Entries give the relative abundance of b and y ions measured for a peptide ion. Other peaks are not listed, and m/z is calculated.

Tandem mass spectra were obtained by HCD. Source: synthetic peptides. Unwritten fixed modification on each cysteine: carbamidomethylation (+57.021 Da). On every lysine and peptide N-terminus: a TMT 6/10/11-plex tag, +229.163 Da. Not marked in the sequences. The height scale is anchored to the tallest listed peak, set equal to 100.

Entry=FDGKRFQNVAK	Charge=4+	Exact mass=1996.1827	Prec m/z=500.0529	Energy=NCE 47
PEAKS
354.887 <6.0> "b5^3"
376.276 <84.0> "y1"
377.239 <19.0> "b1"
447.313 <100.0> "y2"
453.776 <31.0> "b4^2"
484.610 <4.0> "b8^3"
492.266 <53.0> "b2"
502.649 <6.0> "y9^3"
531.827 <3.0> "b5^2"
541.312 <4.0> "b10^3"
546.381 <20.0> "y3"
549.287 <5.0> "b3"
605.361 <9.0> "b6^2"
660.424 <14.0> "y4"
669.390 <7.0> "b7^2"
726.412 <5.0> "b8^2"
788.483 <7.0> "y5"

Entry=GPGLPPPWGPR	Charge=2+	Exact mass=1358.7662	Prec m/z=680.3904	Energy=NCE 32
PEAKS
175.119 <15.0> "y1"
272.172 <4.0> "y2"
287.192 <45.0> "b1"
329.193 <5.0> "y3"
355.193 <1.0> "y6^2"
384.244 <2.0> "b2"
403.719 <5.0> "y7^2"
441.266 <18.0> "b3"
537.298 <2.0> "y10^2"
554.350 <100.0> "b4"
612.325 <4.0> "y5"
651.403 <9.0> "b5"
709.378 <12.0> "y6"
806.431 <68.0> "y7"
919.515 <3.0> "y8"
976.536 <2.0> "y9"
1031.588 <5.0> "b8"
1073.589 <17.0> "y10"
1088.609 <4.0> "b9"

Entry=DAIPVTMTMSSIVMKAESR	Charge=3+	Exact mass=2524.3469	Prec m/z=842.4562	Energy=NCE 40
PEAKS
175.119 <35.0> "y1"
262.151 <21.0> "y2"
345.197 <54.0> "b1"
416.234 <90.0> "b2"
462.231 <5.0> "y4"
525.302 <4.0> "y7^2"
529.318 <100.0> "b3"
626.371 <5.0> "b4"
725.440 <21.0> "b5"
734.397 <3.0> "y11^2"
784.921 <3.0> "y12^2"
819.489 <4.0> "y5"
826.487 <14.0> "b6"
900.965 <4.0> "y14^2"
950.529 <9.0> "y6"
957.528 <3.0> "b7"
999.025 <9.0> "y16^2"
1049.598 <12.0> "y7"
1058.575 <3.0> "b8"
1162.682 <4.0> "y8"
1249.714 <6.0> "y9"
1336.746 <8.0> "y10"
1467.786 <6.0> "y11"
1800.922 <3.0> "y14"

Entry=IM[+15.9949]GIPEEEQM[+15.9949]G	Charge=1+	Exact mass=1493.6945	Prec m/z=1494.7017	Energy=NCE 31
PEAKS
223.075 <3.0> "y2"
343.254 <25.0> "b1"
351.133 <4.0> "y3"
480.176 <1.0> "y4"
490.290 <14.0> "b2"
547.311 <40.0> "b3"
609.218 <1.0> "y5"
660.395 <100.0> "b4"
835.314 <37.0> "y7"
886.491 <10.0> "b6"
1015.533 <11.0> "b7"
1144.576 <12.0> "b8"
1272.634 <10.0> "b9"
1419.670 <1.0> "b10"

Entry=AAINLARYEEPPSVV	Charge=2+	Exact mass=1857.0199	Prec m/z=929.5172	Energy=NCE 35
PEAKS
217.155 <6.0> "y2"
301.207 <47.0> "b1"
372.244 <55.0> "b2"
401.239 <18.0> "y4"
470.301 <15.0> "b7^2"
485.328 <25.0> "b3"
498.292 <100.0> "y5"
551.832 <3.0> "b8^2"
599.371 <26.0> "b4"
616.353 <36.0> "b9^2"
680.875 <86.0> "b10^2"
712.456 <19.0> "b5"
729.401 <40.0> "b11^2"
777.927 <7.0> "b12^2"
783.493 <13.0> "b6"
821.444 <33.0> "b13^2"
870.978 <12.0> "b14^2"
939.594 <3.0> "b7"
1075.542 <4.0> "y9"
1146.579 <5.0> "y10"
1231.700 <9.0> "b9"
1259.663 <3.0> "y11"
1360.742 <21.0> "b10"
1373.706 <9.0> "y12"
1486.790 <4.0> "y13"
1557.827 <6.0> "y14"

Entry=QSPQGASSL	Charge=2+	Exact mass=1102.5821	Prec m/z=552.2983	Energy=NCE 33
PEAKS
132.102 <24.3> "y1"
219.134 <86.5> "y2"
306.166 <21.6> "y3"
358.229 <16.2> "b1"
377.203 <4.1> "y4"
434.225 <27.0> "y5"
445.261 <58.1> "b2"
659.336 <5.4> "y7"
670.372 <71.6> "b4"
727.394 <77.0> "b5"
798.431 <100.0> "b6"
885.463 <51.3> "b7"
972.495 <9.5> "b8"

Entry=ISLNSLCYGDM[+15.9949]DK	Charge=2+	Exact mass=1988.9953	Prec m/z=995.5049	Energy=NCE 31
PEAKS
343.254 <61.0> "b1"
376.276 <100.0> "y1"
430.286 <31.0> "b2"
491.303 <10.0> "y2"
543.370 <24.0> "b3"
638.338 <34.0> "y3"
657.413 <30.0> "b4"
744.445 <25.0> "b5"
753.365 <2.0> "y4"
810.386 <16.0> "y5"
857.529 <26.0> "b6"
973.450 <12.0> "y6"
1017.560 <23.0> "b7"
1133.480 <16.0> "y7"
1180.623 <18.0> "b8"
1237.645 <2.0> "b9"
1246.565 <7.0> "y8"
1333.597 <12.0> "y9"
1352.672 <51.0> "b10"
1447.640 <13.0> "y10"
1560.724 <6.0> "y11"
1614.734 <20.0> "b12"
1647.756 <21.0> "y12"

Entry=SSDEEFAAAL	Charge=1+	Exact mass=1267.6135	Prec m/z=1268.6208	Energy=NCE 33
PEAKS
317.202 <15.0> "b1"
404.234 <10.0> "b2"
519.261 <80.0> "b3"
648.304 <42.0> "b4"
777.346 <99.0> "b5"
924.415 <92.0> "b6"
995.452 <100.0> "b7"
1066.489 <73.0> "b8"
1137.526 <34.0> "b9"

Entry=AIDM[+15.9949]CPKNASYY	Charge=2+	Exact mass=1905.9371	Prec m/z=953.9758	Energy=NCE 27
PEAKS
301.207 <29.0> "b1"
345.145 <3.0> "y2"
414.291 <24.0> "b2"
529.318 <100.0> "b3"
645.851 <12.0> "b7^2"
676.354 <9.0> "b4"
702.873 <24.0> "b8^2"
738.391 <33.0> "b9^2"
781.907 <49.0> "b10^2"
836.384 <15.0> "b5"
863.439 <77.0> "b11^2"
974.514 <4.0> "y6"
1071.567 <55.0> "y7"
1231.598 <16.0> "y8"
1378.633 <33.0> "y9"
1404.738 <2.0> "b8"
1493.660 <13.0> "y10"
1606.744 <7.0> "y11"

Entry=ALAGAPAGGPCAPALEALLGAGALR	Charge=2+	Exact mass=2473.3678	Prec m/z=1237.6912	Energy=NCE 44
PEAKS
175.119 <22.0> "y1"
288.203 <2.0> "y2"
301.207 <100.0> "b1"
359.240 <3.0> "y3"
414.291 <71.0> "b2"
416.262 <6.0> "y4"
485.328 <61.0> "b3"
487.299 <5.0> "y5"
542.350 <96.0> "b4"
544.320 <12.0> "y6"
613.387 <49.0> "b5"
657.404 <8.0> "y7"
710.440 <3.0> "b6"
770.488 <6.0> "y8"
781.477 <9.0> "b7"
838.498 <8.0> "b8"
841.525 <26.0> "y9"
895.520 <12.0> "b9"
970.568 <6.0> "y10"
1083.652 <5.0> "y11"
1152.603 <4.0> "b11"
1154.689 <4.0> "y12"
1223.640 <3.0> "b12"
1251.742 <31.0> "y13"
1322.779 <8.0> "y14"
1482.810 <2.0> "y15"
1579.862 <5.0> "y16"
1636.884 <3.0> "y17"
1693.905 <5.0> "y18"
1764.943 <2.0> "y19"
1861.995 <10.0> "y20"
1933.032 <1.0> "y21"
1990.054 <2.0> "y22"

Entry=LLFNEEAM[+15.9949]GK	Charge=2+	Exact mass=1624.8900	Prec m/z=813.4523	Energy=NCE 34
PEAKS
343.254 <100.0> "b1"
376.276 <16.0> "y1"
433.297 <40.0> "y2"
456.338 <90.0> "b2"
580.333 <10.0> "y3"
603.407 <40.0> "b3"
651.370 <15.0> "y4"
717.450 <24.0> "b4"
846.492 <28.0> "b5"
909.455 <5.0> "y6"
975.535 <23.0> "b6"
1023.498 <7.0> "y7"
1046.572 <13.0> "b7"
1170.566 <8.0> "y8"
1193.607 <4.0> "b8"
1283.650 <5.0> "y9"

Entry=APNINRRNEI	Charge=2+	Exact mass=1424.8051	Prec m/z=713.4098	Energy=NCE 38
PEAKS
301.207 <100.0> "b1"
398.260 <2.0> "b2"
448.269 <5.0> "b6^2"
512.303 <14.0> "b3"
526.320 <26.0> "b7^2"
531.289 <22.0> "y4"
563.310 <32.0> "y9^2"
583.341 <20.0> "b8^2"
647.862 <46.0> "b9^2"
687.390 <9.0> "y5"
739.430 <15.0> "b5"
801.433 <5.0> "y6"
895.531 <5.0> "b6"
1125.612 <22.0> "y9"

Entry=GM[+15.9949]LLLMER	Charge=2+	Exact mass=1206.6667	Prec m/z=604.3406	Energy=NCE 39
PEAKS
175.119 <100.0> "y1"
287.192 <14.0> "b1"
304.162 <6.0> "y2"
434.227 <8.0> "b2"
435.202 <6.0> "y3"
547.311 <15.0> "b3"
548.286 <12.0> "y4"
660.395 <15.0> "b4"
661.370 <13.0> "y5"
773.479 <6.0> "b5"
774.454 <15.0> "y6"
904.520 <1.0> "b6"

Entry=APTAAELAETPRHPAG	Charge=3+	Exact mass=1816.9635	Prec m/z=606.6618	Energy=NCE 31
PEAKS
244.129 <39.0> "y3"
301.207 <8.0> "b1"
317.675 <7.0> "y6^2"
368.198 <9.0> "y7^2"
381.188 <3.0> "y4"
432.720 <4.0> "y8^2"
468.238 <7.0> "y9^2"
499.308 <4.0> "b3"
524.780 <8.0> "y10^2"
537.289 <2.0> "y5"
570.345 <34.0> "b4"
589.302 <4.0> "y11^2"
634.342 <44.0> "y6"
641.382 <32.0> "b5"
719.399 <23.0> "b12^2"
735.390 <26.0> "y7"
770.425 <100.0> "b6"
787.928 <66.0> "b13^2"
864.432 <35.0> "y8"
883.509 <13.0> "b7"
935.469 <37.0> "y9"
954.546 <5.0> "b8"
1048.553 <10.0> "y10"
1083.588 <5.0> "b9"
1177.596 <3.0> "y11"
1248.633 <1.0> "y12"